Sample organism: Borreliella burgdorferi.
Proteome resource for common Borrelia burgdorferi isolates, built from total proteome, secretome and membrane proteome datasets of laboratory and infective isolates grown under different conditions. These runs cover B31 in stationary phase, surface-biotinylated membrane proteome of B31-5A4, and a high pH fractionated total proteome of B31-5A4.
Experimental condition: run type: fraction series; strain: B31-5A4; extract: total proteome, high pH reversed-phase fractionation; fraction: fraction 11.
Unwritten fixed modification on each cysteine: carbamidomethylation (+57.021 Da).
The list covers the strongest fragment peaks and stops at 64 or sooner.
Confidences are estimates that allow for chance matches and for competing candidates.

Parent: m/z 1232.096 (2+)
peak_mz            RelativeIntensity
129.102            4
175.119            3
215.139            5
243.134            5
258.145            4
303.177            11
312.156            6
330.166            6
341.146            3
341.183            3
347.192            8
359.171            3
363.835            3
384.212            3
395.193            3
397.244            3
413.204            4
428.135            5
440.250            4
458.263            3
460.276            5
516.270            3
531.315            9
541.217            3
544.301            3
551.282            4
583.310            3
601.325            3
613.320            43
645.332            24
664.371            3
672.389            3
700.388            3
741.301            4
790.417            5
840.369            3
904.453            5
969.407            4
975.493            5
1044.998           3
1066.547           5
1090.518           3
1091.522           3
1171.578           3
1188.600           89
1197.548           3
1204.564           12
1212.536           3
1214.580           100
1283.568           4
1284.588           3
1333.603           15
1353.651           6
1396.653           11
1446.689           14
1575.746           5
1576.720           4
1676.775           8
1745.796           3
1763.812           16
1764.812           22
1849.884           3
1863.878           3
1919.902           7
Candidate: LESLTGVSTEIENDANCVALAEK
P(correct): 99%
Mods: only the fixed ones
Theoretical neutral mass: 2462.1846 Da
Intensity explained: 33%
Matched peaks:
y3: 347.19
y4: 460.28
y5: 531.32
y7: 790.42
y8: 904.45
y9: 975.49
y10: 1090.52
y11: 1204.56
y12: 1333.60
y13: 1446.69
y14: 1575.75
y15: 1676.78
y16: 1763.81
y18: 1919.90
b2: 243.13
b3: 330.17
b5: 544.30
b6: 601.33
b7: 700.39
y1-H2O: 129.10
y2-H2O: 258.15
y16-H2O: 1745.80
b3-H2O: 312.16
b6-H2O: 583.31
a2: 215.14
a7: 672.39
y10 isotope: 1091.52
y16 isotope: 1764.81